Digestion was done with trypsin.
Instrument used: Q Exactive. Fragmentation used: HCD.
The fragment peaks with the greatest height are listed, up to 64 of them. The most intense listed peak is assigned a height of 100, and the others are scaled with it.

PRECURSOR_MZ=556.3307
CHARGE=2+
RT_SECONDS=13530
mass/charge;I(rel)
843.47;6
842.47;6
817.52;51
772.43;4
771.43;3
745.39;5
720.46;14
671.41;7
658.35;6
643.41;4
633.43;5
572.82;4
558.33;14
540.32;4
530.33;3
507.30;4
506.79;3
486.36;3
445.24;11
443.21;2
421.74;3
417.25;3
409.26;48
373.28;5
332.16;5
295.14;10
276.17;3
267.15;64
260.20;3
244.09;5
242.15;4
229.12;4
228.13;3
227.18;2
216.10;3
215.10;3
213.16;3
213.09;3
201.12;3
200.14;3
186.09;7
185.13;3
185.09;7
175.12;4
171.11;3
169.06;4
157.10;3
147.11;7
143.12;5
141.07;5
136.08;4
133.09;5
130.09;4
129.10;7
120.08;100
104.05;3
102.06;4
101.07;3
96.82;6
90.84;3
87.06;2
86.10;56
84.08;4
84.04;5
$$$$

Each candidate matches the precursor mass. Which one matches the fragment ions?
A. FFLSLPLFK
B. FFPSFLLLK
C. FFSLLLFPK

Option: B; peptide: FFPSFLLLK. Totals of matched b and y ions: 4 for A, 9 for B and 4 for C.

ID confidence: 99%
Matched peaks:
ion	m/z
Imm-K-NH3	84.08
Imm-L/I	86.10
Imm-F	120.08
y1-H2O	129.10
y1-NH3	130.09
y1	147.11
internal-PS-CO	157.10
internal-PS	185.09
internal-LL	227.18
y2	260.20
a2	267.15
b2	295.14
internal-FPS	332.16
y3	373.28
y7++	409.26
internal-PSFL	445.24
y4	486.36
internal-PSFLL	558.33
y5	633.43
internal-PSFLLL	671.41
y6	720.46
y7	817.52